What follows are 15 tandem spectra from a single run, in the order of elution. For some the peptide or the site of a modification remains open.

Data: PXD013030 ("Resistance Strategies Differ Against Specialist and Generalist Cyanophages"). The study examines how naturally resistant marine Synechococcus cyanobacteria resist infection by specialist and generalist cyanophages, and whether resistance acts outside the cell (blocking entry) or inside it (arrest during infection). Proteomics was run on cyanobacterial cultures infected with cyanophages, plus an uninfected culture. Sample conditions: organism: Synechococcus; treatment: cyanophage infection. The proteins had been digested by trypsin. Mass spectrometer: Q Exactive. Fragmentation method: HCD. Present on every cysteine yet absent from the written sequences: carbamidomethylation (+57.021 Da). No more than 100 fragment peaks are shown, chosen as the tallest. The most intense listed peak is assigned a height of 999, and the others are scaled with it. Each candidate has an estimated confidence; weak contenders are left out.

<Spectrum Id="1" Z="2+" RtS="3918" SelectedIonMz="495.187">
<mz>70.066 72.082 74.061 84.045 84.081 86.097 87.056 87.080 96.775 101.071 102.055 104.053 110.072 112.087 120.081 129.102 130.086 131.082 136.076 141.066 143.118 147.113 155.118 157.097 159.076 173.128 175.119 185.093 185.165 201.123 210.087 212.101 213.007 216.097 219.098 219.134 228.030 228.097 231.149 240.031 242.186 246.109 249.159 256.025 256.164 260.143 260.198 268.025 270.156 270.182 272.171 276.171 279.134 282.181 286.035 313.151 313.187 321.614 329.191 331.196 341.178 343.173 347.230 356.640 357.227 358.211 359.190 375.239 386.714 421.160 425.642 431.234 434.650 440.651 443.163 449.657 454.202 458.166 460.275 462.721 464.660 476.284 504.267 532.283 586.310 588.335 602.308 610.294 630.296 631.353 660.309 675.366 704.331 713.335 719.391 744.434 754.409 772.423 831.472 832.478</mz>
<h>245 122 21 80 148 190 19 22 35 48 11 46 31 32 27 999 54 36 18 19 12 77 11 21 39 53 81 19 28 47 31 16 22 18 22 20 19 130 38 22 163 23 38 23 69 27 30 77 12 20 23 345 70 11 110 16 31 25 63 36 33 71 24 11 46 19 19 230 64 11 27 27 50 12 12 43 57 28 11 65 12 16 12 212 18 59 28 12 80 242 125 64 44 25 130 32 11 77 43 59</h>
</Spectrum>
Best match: no peptide assigned
Measured neutral mass: 988.359 Da

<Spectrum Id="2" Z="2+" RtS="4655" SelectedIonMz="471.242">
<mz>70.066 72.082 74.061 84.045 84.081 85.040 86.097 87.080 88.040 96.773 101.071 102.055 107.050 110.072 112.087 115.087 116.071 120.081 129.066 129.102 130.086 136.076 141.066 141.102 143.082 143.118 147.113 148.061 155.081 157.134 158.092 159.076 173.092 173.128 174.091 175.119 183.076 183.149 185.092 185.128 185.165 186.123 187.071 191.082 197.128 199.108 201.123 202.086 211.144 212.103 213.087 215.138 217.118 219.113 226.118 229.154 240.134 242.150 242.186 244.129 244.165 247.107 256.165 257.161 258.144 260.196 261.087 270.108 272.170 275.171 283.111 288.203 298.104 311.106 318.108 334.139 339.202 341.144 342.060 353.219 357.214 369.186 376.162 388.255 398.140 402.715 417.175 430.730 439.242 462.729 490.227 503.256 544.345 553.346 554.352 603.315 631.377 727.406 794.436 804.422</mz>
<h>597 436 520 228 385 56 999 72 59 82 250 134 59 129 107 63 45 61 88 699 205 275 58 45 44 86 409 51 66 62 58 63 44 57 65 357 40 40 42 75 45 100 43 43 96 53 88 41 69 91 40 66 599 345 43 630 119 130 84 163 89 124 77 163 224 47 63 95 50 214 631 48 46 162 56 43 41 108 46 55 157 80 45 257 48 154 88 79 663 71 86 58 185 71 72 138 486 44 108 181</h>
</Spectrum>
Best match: M(ox)YSGVLQK [99%]
Molecular formula: C41H68N10O13S; Measured neutral mass: 940.469 Da; Order not shown by the fragments: none
Peak identities: immonium V at 72.082; immonium Q-NH3 at 84.045; immonium K-NH3 at 84.081; immonium L/I at 86.097; immonium Q at 101.071; y1-H2O at 129.102; y1-NH3 at 130.086; immonium Y at 136.076; y1 at 147.113; internal SGV-H2O at 226.118; internal SGV at 244.129; y4++ at 244.165; b2-CH4SO at 247.107; y2-H2O at 257.161; y2-NH3 at 258.144; y2 at 275.171; a2 at 283.111; b2 at 311.106; b3-CH4SO at 334.139; internal SGVL at 357.214; y3 at 388.255; b3 at 398.140; precursor-CH4SO++ at 439.242; precursor-NH3++ at 462.729; b5-CH4SO at 490.227; y5 at 544.345; b6-CH4SO at 603.315; y6 at 631.377; y7 at 794.436

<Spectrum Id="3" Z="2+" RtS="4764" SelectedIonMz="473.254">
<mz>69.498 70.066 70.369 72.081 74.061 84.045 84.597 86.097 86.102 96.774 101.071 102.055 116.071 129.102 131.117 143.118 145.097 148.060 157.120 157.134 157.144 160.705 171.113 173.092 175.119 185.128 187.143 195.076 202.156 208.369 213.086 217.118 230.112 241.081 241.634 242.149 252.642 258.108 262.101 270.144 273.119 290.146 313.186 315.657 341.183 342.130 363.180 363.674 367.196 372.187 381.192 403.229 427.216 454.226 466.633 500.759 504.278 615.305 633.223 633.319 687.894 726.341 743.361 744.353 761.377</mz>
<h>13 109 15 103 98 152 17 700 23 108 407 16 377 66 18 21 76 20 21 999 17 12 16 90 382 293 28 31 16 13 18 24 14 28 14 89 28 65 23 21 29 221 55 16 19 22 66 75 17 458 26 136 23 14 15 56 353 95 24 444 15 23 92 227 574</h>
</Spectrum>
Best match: ALQETIDR [95%]
Molecular formula: C39H68N12O15; Measured neutral mass: 944.493 Da; Order not shown by the fragments: A1-L2
Peak identities: immonium T at 74.061; immonium E-H2O at 84.045; immonium L/I at 86.097; immonium Q at 101.071; immonium E at 102.055; a2 at 157.134; y1 at 175.119; b2 at 185.128; internal QE-CO at 230.112; internal LQ at 242.149; y4++ at 252.642; internal QE at 258.108; y2-NH3 at 273.119; y2 at 290.146; b3 at 313.186; y6-H2O++ at 372.187; y6++ at 381.192; y3 at 403.229; y4 at 504.278; y5-H2O at 615.305; y5 at 633.319; y6-H2O at 743.361; y6-NH3 at 744.353; y6 at 761.377

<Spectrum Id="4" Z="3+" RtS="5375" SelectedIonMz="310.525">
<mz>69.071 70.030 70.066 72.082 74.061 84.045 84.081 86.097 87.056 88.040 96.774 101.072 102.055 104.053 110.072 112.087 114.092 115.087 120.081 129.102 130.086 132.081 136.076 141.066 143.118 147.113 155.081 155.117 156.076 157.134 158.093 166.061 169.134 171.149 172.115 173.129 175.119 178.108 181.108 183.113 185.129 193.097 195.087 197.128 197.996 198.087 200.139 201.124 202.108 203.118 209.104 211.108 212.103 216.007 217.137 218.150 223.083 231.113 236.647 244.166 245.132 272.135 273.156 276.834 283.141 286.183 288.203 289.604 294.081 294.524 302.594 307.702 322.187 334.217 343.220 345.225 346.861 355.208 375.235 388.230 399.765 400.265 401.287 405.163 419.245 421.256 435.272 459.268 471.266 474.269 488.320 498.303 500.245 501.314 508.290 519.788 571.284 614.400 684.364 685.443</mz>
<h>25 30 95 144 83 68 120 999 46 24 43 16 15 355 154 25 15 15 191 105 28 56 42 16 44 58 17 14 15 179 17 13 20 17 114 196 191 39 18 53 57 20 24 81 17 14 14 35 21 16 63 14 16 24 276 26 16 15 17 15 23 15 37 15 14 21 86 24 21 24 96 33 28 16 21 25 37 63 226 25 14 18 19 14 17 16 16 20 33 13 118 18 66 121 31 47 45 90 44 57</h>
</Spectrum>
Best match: MIAIKPTR [55%] / something unlisted [45%]
Measured neutral mass: 928.553 Da
Peak identities: immonium P at 70.066; immonium T at 74.061; immonium K-NH3 at 84.081; immonium L/I at 86.097; immonium M at 104.053; immonium R-NH3 at 112.087; y1-NH3 at 158.093; y1 at 175.119; y3-H2O++ at 178.108; a2 at 217.137; b2 at 245.132; y5++ at 307.702; y6-H2O++ at 334.217; y6++ at 343.220; y3-H2O at 355.208; y7++ at 399.765; y4 at 501.314; y5 at 614.400; y6 at 685.443

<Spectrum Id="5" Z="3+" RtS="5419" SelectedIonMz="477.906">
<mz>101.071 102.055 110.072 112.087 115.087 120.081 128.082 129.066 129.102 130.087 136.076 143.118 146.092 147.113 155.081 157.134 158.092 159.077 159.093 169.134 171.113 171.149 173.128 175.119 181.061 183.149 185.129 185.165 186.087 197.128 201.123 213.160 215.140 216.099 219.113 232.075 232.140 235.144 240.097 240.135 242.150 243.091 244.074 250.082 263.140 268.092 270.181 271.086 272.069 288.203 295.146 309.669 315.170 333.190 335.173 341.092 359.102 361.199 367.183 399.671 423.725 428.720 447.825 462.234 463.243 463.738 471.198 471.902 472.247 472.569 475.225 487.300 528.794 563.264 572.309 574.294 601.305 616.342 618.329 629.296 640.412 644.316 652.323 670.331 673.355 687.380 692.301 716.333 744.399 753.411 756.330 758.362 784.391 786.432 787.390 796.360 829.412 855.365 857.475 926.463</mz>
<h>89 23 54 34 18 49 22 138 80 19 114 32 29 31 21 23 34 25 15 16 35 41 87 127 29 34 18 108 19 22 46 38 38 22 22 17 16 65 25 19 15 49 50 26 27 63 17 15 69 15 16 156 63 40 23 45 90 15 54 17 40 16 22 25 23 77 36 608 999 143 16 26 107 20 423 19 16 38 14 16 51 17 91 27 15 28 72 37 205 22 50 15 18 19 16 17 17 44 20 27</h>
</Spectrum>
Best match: QCSLPLDRETGR [99%]
Molecular formula: C57H98N20O21S; Measured neutral mass: 1430.696 Da; Order not shown by the fragments: none
Peak identities: a1 at 101.071; immonium E at 102.055; immonium R-NH3 at 112.087; y1-NH3 at 158.092; internal TG at 159.077; internal SL-CO at 173.128; y1 at 175.119; internal SL at 201.123; y2 at 232.140; b2-H2O at 271.086; b2-NH3 at 272.069; y5++ at 309.669; y3 at 333.190; b3-NH3 at 359.102; y6++ at 367.183; y7++ at 423.725; y4 at 462.234; y8-H2O++ at 463.243; y8-NH3++ at 463.738; b4-H2O at 471.198; precursor-H2O+++ at 471.902; y8++ at 472.247; y9++ at 528.794; y10++ at 572.309; y5-NH3 at 601.305; y5 at 618.329; b11++ at 629.296; y11++ at 652.323; y6-NH3 at 716.333; b7-H2O at 796.360; y7-NH3 at 829.412; y8-NH3 at 926.463

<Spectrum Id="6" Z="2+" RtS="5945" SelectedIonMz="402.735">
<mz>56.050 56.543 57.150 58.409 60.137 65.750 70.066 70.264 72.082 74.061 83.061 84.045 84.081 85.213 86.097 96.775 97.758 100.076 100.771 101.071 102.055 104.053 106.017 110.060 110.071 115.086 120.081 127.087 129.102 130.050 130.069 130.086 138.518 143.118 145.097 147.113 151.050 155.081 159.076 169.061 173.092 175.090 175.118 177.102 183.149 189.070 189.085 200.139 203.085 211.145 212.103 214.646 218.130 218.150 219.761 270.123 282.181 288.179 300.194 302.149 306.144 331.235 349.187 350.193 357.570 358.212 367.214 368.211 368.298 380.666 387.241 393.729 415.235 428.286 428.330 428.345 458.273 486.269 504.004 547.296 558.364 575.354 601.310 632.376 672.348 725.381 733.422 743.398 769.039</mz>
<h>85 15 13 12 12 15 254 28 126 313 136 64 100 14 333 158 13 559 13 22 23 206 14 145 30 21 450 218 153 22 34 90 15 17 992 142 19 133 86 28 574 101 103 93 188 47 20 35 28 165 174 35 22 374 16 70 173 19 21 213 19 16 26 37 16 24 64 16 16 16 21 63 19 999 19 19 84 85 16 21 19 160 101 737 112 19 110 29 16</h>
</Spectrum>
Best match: ATGFPIAK [98%]
Molecular formula: C38H61N9O10; Measured neutral mass: 803.455 Da; Order not shown by the fragments: none
Peak identities: immonium P at 70.066; immonium T at 74.061; immonium K-NH3 at 84.081; immonium L/I at 86.097; immonium F at 120.081; y1-H2O at 129.102; y1-NH3 at 130.086; a2 at 145.097; y1 at 147.113; b2-H2O at 155.081; internal TG at 159.076; b2 at 173.092; internal PI-CO at 183.149; y2-H2O at 200.139; internal PI at 211.145; b3-H2O at 212.103; y4++ at 214.646; y2 at 218.150; internal PIA at 282.181; y5++ at 288.179; internal GFP at 302.149; internal TGF at 306.144; y3 at 331.235; y7-H2O++ at 358.212; y7++ at 367.214; precursor-H2O++ at 393.729; internal GFPI at 415.235; y4 at 428.286; y5 at 575.354; y6 at 632.376; y7 at 733.422

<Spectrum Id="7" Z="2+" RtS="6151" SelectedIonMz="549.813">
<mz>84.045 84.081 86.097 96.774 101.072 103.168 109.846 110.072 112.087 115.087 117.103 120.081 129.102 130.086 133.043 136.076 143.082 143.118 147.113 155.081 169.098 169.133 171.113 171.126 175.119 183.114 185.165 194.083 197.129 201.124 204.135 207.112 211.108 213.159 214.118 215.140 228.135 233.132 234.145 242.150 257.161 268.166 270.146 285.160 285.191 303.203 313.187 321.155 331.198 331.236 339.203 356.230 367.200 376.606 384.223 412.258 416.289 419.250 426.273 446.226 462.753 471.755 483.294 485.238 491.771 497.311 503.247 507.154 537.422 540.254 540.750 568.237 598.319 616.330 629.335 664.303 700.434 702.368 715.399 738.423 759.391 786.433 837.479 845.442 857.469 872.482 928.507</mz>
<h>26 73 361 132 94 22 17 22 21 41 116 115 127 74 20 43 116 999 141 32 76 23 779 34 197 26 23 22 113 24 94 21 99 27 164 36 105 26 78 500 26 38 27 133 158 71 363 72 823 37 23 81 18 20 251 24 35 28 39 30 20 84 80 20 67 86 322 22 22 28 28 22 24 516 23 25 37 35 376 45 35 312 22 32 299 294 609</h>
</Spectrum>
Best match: AVAAAVLGDPSK [99%]
Molecular formula: C48H83N13O16; Measured neutral mass: 1097.611 Da; Order not shown by the fragments: A1-V2
Peak identities: immonium K-NH3 at 84.081; immonium L/I at 86.097; internal AA-CO at 115.087; y1-H2O at 129.102; y1-NH3 at 130.086; internal AA at 143.082; a2 at 143.118; y1 at 147.113; b2 at 171.113; internal VL-CO at 185.165; internal VL at 213.159; internal AAA at 214.118; y2 at 234.145; b3 at 242.150; a4 at 285.191; b4 at 313.187; y3 at 331.198; a5 at 356.230; b5 at 384.223; y4 at 446.226; b6 at 483.294; y5-H2O at 485.238; y5 at 503.247; y6-H2O at 598.319; y6 at 616.330; y7 at 715.399; y8 at 786.433; y9 at 857.469; y10 at 928.507

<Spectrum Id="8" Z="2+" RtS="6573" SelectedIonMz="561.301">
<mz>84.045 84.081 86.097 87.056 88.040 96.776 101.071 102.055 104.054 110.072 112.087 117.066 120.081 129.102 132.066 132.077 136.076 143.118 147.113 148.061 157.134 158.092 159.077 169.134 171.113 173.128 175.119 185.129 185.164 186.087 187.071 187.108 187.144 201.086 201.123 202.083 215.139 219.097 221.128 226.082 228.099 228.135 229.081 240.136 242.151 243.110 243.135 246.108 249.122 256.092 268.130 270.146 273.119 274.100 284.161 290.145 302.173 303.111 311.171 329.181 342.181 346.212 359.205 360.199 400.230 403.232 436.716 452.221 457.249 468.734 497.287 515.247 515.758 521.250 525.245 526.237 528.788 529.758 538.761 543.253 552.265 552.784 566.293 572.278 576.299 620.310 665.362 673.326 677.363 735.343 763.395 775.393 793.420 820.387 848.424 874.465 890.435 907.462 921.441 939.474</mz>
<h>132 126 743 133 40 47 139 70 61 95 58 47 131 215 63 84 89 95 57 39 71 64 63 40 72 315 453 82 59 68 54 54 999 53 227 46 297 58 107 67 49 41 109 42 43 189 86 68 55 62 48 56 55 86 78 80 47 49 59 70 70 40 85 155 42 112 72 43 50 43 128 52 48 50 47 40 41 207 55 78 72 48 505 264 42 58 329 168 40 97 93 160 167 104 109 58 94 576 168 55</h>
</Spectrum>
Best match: TLNQVYIDR [99%]
Molecular formula: C49H80N14O16; Measured neutral mass: 1120.587 Da; Order not shown by the fragments: T1-L2
Peak identities: immonium Q-NH3 at 84.045; immonium L/I at 86.097; immonium N at 87.056; immonium D at 88.040; immonium Q at 101.071; immonium R-NH3 at 112.087; immonium Y at 136.076; y1-NH3 at 158.092; y1 at 175.119; a2 at 187.144; b2 at 215.139; internal LN at 228.135; internal NQ at 243.110; y2-NH3 at 273.119; y2 at 290.145; b3-H2O at 311.171; b3 at 329.181; y3 at 403.232; precursor-NH3++ at 552.784; y4 at 566.293; y5 at 665.362; y6 at 793.420; y7-NH3 at 890.435; y7 at 907.462

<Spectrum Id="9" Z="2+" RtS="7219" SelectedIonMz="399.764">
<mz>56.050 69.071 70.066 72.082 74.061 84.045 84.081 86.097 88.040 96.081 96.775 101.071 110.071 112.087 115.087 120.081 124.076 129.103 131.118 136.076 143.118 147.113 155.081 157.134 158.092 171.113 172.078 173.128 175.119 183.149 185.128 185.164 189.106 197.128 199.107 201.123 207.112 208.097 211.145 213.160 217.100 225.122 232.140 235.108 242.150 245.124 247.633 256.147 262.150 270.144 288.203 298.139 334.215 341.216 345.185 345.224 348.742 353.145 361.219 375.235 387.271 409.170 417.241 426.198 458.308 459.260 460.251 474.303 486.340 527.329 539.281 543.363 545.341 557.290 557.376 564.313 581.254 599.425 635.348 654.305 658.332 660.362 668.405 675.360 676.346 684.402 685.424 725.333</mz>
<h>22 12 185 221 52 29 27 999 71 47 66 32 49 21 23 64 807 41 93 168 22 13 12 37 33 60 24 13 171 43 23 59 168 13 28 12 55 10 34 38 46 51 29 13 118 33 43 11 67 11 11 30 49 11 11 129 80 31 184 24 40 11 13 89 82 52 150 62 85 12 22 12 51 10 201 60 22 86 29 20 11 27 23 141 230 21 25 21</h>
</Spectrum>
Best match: unassigned
Measured neutral mass: 797.513 Da

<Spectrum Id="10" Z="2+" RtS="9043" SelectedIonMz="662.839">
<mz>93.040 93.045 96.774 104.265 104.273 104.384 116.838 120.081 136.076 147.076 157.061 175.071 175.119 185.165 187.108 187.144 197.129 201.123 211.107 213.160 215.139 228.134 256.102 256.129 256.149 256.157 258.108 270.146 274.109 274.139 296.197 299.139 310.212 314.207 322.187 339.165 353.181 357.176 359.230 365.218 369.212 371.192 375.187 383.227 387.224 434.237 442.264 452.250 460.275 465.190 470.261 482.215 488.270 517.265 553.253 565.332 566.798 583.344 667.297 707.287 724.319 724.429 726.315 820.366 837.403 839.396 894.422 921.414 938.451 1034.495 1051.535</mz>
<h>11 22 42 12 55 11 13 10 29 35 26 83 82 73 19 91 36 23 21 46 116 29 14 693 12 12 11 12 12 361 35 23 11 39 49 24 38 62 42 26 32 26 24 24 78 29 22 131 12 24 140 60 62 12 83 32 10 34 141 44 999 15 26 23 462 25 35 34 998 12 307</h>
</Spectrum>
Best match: unknown
Measured neutral mass: 1323.663 Da

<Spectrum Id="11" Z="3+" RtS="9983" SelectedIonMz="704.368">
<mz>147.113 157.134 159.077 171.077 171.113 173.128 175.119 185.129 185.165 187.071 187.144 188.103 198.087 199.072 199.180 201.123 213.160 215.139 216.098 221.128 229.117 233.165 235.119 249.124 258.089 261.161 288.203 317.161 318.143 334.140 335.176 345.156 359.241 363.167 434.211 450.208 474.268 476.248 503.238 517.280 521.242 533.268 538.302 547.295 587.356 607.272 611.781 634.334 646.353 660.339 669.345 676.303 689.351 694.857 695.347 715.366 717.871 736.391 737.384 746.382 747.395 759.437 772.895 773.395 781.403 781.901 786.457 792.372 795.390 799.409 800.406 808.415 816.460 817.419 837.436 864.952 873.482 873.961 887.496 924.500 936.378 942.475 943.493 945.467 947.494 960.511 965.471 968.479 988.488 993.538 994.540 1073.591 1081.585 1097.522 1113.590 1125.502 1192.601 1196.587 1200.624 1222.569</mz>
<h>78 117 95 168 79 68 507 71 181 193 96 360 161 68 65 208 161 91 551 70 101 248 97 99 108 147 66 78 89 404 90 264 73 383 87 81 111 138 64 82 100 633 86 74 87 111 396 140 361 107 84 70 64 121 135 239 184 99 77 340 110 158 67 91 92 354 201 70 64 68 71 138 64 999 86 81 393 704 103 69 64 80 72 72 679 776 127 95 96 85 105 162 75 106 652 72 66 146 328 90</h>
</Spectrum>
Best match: no peptide assigned
Measured neutral mass: 2110.082 Da

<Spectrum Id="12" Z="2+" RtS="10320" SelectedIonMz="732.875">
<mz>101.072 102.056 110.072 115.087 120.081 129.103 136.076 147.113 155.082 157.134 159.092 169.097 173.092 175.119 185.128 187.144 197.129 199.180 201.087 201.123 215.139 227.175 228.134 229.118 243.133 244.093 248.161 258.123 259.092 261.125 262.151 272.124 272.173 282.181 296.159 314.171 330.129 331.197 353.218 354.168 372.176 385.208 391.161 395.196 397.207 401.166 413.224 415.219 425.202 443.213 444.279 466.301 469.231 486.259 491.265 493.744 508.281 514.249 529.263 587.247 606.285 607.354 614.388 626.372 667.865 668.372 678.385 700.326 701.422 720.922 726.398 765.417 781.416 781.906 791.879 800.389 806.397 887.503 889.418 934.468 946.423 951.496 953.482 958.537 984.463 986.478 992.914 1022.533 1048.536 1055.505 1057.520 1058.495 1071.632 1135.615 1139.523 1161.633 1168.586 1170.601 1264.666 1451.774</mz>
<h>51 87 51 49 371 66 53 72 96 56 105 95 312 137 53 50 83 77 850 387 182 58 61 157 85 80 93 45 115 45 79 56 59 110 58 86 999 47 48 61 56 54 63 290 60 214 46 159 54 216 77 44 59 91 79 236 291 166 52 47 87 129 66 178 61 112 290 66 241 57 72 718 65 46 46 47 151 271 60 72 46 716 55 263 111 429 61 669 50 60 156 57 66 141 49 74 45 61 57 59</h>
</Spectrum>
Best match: AEEIAWSAVIM(ox)TK [99%]
Molecular formula: C65H105N15O21S; Measured neutral mass: 1463.735 Da; Order not shown by the fragments: A1-E2
Peak identities: immonium E at 102.056; y1-H2O at 129.103; y1 at 147.113; internal IA-CO at 157.134; immonium W at 159.092; a2 at 173.092; internal IA at 185.128; b2 at 201.087; internal EI-CO at 215.139; internal EI at 243.133; y2 at 248.161; internal AW at 258.123; internal EE at 259.092; internal IM(ox) at 261.125; internal EIA-H2O at 296.159; internal EIA at 314.171; b3 at 330.129; y3-CH4SO at 331.197; internal EEI-H2O at 354.168; internal EEI at 372.176; y3 at 395.196; a4 at 415.219; b4-H2O at 425.202; b4 at 443.213; y4-CH4SO at 444.279; a5 at 486.259; y4 at 508.281; b5 at 514.249; y5 at 607.354; y6-CH4SO at 614.388; y6 at 678.385; b6 at 700.326; y7-CH4SO at 701.422; y7 at 765.417; y8-CH4SO at 887.503; y8-NH3 at 934.468; y8 at 951.496; y9-CH4SO at 958.537; y9 at 1022.533; y10 at 1135.615; y11 at 1264.666

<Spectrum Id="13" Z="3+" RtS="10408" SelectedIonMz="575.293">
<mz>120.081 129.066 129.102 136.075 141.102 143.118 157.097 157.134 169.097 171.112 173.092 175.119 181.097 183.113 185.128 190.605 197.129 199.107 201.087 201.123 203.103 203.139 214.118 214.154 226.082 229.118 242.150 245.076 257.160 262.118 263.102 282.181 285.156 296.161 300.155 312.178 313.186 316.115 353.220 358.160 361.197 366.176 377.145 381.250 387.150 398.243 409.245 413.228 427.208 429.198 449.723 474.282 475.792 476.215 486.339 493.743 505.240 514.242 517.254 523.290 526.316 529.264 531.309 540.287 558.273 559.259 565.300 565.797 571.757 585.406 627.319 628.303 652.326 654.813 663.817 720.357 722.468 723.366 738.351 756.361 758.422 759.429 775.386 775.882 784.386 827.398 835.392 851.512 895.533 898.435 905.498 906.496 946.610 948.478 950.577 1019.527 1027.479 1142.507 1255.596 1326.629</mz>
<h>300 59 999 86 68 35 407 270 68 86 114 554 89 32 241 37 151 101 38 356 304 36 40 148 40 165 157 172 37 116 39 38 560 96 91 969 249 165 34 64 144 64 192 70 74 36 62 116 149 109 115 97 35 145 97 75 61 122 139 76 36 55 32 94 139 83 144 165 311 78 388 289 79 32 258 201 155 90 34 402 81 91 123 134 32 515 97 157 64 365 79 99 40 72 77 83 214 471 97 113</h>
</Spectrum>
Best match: no peptide assigned
Measured neutral mass: 1722.857 Da

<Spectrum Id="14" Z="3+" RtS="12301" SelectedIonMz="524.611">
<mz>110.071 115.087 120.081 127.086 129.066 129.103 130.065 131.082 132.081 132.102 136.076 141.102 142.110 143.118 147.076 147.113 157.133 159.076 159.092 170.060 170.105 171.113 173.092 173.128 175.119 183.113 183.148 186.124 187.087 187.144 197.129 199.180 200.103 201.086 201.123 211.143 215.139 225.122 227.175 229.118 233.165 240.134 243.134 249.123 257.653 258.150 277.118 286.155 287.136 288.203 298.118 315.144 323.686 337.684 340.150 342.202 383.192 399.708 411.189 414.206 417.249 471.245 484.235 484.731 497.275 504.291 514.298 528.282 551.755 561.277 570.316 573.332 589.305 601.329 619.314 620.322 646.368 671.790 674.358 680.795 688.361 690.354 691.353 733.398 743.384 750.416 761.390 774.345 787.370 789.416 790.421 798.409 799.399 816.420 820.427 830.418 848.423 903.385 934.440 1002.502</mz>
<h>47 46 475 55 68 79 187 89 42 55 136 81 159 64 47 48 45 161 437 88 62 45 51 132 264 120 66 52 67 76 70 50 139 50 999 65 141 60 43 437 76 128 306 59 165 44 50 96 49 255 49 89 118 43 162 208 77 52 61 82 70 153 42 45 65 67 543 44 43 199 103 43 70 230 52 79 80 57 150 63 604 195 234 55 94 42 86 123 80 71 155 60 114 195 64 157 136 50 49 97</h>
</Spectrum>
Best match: no confident match
Measured neutral mass: 1570.811 Da

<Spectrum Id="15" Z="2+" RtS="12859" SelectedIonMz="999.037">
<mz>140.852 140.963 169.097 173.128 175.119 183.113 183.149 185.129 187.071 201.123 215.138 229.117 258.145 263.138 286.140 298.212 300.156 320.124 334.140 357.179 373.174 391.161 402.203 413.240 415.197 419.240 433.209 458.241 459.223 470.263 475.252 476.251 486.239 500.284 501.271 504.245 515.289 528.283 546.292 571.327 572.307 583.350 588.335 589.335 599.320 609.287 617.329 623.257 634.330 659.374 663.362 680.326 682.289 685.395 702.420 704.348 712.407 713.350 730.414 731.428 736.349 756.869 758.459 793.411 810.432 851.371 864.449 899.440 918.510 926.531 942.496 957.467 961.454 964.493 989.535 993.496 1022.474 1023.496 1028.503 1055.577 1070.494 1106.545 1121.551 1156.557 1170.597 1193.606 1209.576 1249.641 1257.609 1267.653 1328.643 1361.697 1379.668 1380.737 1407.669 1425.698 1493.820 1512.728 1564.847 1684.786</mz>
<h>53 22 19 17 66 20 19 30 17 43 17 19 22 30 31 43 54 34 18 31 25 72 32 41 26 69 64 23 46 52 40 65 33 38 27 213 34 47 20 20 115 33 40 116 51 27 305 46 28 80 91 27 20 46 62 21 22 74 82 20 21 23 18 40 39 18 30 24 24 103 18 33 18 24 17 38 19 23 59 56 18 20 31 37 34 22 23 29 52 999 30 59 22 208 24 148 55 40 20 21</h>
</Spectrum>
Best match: unassigned
Measured neutral mass: 1996.059 Da